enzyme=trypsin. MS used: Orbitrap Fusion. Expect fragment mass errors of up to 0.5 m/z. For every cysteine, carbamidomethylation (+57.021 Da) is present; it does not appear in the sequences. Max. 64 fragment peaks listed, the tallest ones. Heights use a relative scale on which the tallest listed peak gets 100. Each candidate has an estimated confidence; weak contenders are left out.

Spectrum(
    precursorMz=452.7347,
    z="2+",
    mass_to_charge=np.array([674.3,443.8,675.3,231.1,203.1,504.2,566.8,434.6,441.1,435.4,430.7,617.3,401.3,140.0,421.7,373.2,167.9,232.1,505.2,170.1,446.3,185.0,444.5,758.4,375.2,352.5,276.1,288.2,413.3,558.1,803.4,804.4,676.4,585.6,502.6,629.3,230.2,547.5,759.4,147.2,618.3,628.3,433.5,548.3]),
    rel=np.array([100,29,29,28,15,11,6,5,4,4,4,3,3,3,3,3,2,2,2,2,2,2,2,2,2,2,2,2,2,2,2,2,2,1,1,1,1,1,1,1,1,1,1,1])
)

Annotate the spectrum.
m/z 504.2: y4+
m/z 617.3: y5+
m/z 674.3: y6+
m/z 231.1: b2+
m/z 629.3: b6+
m/z 758.4: b7+
m/z 203.1: a2+
m/z 373.2: a4+
m/z 443.8: parent-H2O++
m/z 505.2: y4+ isotope
m/z 618.3: y5+ isotope
m/z 675.3: y6+ isotope
m/z 759.4: b7+ isotope

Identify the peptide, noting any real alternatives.
TEGIEVEK
Confidence: near certain, 99%

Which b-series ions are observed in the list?
b2, b6 and b7.